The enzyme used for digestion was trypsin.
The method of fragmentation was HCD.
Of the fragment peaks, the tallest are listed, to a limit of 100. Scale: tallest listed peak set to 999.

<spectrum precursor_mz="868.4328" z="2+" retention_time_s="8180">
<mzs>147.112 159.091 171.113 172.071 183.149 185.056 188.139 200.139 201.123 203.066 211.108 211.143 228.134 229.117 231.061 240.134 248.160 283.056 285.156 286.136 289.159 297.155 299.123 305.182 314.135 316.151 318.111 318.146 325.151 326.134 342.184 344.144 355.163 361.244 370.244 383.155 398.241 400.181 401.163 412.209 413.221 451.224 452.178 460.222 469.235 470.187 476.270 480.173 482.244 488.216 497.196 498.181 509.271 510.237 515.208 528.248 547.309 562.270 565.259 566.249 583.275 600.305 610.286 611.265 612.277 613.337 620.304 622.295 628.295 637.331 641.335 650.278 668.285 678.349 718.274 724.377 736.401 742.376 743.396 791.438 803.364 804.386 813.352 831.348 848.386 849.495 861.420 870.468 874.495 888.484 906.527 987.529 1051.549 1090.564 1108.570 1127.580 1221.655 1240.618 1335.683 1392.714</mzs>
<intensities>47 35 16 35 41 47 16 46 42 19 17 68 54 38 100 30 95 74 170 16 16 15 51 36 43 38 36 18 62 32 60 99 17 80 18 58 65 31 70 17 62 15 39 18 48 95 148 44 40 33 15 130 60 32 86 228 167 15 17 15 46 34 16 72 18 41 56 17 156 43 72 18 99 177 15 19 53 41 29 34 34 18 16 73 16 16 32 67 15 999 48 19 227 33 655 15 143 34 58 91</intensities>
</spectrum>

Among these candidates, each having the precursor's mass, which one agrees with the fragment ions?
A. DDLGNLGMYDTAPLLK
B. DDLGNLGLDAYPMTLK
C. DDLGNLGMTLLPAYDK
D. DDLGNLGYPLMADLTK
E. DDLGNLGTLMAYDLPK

D, that is, DDLGNLGYPLMADLTK. Tally of matched b and y ions: 11 for A, 12 for B, 12 for C, 19 for D and 11 for E.

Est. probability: 0.99
Explained peaks:
- y8, 888.484
- y10, 1108.570
- internal PLMAD, 528.248
- y9, 1051.549
- y6, 678.349
- internal LGN, 285.156
- y5, 547.309
- b6, 628.295
- y4, 476.270
- y11, 1221.655
- b5-NH3, 498.181
- b2, 231.061
- b3, 344.144
- b7-NH3, 668.285
- y2, 248.160
- y13, 1392.714
- b5, 515.208
- y3, 361.244
- b8-NH3, 831.348
- internal PLMADL, 641.335
- b6-NH3, 611.265
- b4, 401.163
- internal PL, 211.143
- y8-H2O, 870.468
- internal LGNL, 398.241
- internal PLMA, 413.221
- internal PLM, 342.184
- b4-H2O, 383.155
- y12, 1335.683
- internal NL, 228.134
- y1, 147.112
- internal NL-CO, 200.139
- internal DL-CO, 201.123
- internal PL-CO, 183.149
- a3, 316.151
- internal DL, 229.117
- internal MAD, 318.111
- internal GN, 172.071
- y7, 791.438
- y10-H2O, 1090.564
- b3-H2O, 326.134
- internal DLGN, 400.181
- a2, 203.066
- internal GYP, 318.146
- b8, 848.386
- b6-H2O, 610.286
- internal LG, 171.113
- b5-H2O, 497.196